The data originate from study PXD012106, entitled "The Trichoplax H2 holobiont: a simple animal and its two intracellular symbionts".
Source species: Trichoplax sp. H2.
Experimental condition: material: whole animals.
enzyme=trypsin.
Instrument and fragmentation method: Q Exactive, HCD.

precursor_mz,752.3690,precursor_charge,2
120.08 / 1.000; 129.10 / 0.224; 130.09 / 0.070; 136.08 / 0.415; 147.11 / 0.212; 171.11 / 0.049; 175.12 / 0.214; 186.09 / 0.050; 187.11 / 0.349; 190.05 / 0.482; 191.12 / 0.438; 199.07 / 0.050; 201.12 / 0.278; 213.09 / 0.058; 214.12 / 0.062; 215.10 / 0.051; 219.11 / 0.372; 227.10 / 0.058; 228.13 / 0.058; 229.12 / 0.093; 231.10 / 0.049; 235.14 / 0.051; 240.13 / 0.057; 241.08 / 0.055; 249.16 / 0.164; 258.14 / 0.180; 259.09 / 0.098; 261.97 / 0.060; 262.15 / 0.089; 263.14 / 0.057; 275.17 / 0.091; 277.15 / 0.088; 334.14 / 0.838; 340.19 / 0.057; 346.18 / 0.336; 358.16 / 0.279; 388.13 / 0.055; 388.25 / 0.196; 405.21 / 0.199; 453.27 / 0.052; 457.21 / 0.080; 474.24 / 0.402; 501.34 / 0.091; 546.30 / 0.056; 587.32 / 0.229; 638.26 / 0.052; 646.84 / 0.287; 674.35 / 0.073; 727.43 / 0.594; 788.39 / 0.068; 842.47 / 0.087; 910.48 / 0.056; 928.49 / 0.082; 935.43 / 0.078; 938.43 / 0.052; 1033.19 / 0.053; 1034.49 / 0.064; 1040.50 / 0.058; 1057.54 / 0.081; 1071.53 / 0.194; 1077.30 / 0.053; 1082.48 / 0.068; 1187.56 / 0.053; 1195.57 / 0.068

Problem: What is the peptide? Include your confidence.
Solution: FADVNDDPELLQK
Confidence: 99%

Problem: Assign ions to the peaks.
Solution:
ion	m/z
imm. F	120.08
b3	334.14
y6	727.43
a2	191.12
b2	219.11
int(DV-CO)	187.11
y1-H2O	129.10
y1	147.11
y3	388.25
y9	1071.53
y2-NH3	258.14
y4	501.34
y2	275.17
y1-NH3	130.09
int(VN)	214.12
int(DP)	213.09
int(PE)	227.10
int(PEL)	340.19
int(PELL)	453.27
int(DV)	215.10

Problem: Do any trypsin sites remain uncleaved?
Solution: There are none.